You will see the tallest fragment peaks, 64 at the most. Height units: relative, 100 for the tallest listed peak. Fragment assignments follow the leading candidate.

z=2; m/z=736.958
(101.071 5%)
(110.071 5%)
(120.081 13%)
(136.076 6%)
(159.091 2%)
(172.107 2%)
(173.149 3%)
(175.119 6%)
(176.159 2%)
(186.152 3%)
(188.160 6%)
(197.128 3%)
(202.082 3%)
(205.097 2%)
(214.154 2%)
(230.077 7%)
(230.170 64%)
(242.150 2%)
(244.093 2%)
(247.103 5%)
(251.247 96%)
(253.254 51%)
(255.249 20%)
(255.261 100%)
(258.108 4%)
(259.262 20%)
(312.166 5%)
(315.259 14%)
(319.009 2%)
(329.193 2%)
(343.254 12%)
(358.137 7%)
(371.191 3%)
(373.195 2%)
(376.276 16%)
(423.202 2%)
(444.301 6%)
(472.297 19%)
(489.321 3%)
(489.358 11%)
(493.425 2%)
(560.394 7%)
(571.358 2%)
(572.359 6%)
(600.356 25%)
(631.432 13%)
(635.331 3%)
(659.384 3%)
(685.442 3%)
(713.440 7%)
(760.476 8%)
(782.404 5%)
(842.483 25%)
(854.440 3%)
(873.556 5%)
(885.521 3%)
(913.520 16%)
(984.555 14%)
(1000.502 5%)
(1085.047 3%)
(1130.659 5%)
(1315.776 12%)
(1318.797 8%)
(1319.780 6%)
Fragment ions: 376.276 = y1 | 489.358 = y2 | 560.394 = y3 | 631.432 = y4 | 760.476 = y5 | 873.556 = y6 | 1130.659 = y8 | 343.254 = b1 | 472.297 = b2 | 600.356 = b3 | 713.440 = b4 | 842.483 = b5 | 913.520 = b6 | 984.555 = b7 | 315.259 = a1 | 444.301 = a2 | 572.359 = a3 | 685.442 = a4 | 885.521 = a6 | 371.191 = internal-EQL | 101.071 = imm(Q) | 230.170 = cleaved tag
ID: [TMT6plex]-IEQLEAALK[TMT6plex]
Est. probability: 99%
PTMs: a TMT 6/10/11-plex tag on the N-terminus and a TMT 6/10/11-plex tag on K9
Elemental formula: C61[13C]8H119N13[15N]2O19
Calculated monoisotopic mass: 1471.9016 Da
Explained intensity: 39%
Bonds covered: 8 of 8
From protein: Tropomyosin (MGAL_10B038529, A0A8B6F9D9)
Protein positions: 141-149
Species: Mytilus galloprovincialis
Observed mass: 1471.901 Da

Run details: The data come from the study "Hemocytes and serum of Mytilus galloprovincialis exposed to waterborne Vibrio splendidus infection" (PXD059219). Sample source (organism): Mytilus galloprovincialis. The sample: run type: fraction series; material: hemocytes; tmt mix: 5 control and 5 Vibrio splendidus infected pools; fraction: high pH fraction 5. Proteins were proteolysed with trypsin. Spectra from LTQ Orbitrap Elite.